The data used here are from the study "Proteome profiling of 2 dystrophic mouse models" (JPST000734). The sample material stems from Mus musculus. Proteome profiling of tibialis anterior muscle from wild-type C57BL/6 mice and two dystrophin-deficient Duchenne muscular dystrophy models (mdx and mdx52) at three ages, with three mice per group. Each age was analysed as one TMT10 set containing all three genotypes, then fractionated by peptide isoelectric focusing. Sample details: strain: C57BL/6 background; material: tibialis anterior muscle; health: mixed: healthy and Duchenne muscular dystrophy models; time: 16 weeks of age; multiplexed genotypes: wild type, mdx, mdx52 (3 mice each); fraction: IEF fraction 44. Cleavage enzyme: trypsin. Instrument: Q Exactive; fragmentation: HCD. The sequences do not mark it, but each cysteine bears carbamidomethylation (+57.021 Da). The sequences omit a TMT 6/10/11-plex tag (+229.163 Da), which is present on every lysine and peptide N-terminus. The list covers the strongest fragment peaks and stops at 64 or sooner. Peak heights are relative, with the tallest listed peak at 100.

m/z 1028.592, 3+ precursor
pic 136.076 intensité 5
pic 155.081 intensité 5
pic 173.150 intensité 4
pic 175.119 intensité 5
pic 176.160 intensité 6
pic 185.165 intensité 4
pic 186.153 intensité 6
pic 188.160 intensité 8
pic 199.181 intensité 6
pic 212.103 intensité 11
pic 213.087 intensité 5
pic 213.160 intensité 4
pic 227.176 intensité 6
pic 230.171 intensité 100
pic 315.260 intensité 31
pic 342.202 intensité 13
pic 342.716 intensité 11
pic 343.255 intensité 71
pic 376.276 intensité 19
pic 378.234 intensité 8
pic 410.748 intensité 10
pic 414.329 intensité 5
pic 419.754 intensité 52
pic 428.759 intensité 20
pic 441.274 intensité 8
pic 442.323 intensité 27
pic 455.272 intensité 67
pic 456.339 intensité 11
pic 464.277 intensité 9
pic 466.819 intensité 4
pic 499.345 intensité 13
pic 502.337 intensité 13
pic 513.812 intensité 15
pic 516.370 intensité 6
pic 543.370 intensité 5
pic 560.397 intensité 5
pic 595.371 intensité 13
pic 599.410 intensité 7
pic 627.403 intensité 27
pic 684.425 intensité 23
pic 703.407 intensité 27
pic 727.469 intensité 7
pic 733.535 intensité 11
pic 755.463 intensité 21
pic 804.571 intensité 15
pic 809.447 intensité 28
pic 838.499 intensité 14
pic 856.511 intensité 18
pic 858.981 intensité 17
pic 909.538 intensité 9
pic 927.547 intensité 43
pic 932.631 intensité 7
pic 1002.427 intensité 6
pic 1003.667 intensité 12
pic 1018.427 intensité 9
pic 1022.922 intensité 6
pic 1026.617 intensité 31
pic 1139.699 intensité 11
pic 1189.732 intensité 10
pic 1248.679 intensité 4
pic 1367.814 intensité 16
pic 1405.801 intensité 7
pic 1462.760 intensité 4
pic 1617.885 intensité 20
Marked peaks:
int. VL-CO: 185.165
int. LL-CO: 199.181
int. PD: 213.087
int. VL: 213.160
int. LL: 227.176
tag ion: 230.171
a1: 315.260
int. LLD: 342.202
b1: 343.255
y1: 376.276
a2: 414.329
int. VLLD: 441.274
b2: 442.323
y4(2+): 466.819
b3: 499.345
y5(2+): 502.337
y7(2+): 595.371
a4: 599.410
b4: 627.403
b5: 684.425
y9(2+): 703.407
a6: 727.469
y2: 733.535
b6: 755.463
y3: 804.571
y11(2+): 809.447
b7-H2O: 838.499
b7: 856.511
y12(2+): 858.981
b8-H2O: 909.538
b8: 927.547
y4: 932.631
y5: 1003.667
parent-NH3(3+): 1022.922
b9: 1026.617
b10: 1139.699
y7: 1189.732
b12: 1367.814
y9: 1405.801
y11: 1617.885
Proposed sequence: LVGQGATAVLLDVPDSEGEAQAKK - 99%
Modifications: only the fixed ones
Chemical formula: C127[13C]12H234N31[15N]3O43
Calculated monoisotopic mass: 3082.7483 Da
Share of listed intensity explained: 71%
Cleavages seen: 19 of 23
Species: Mus musculus
Measured neutral mass: 3082.754 Da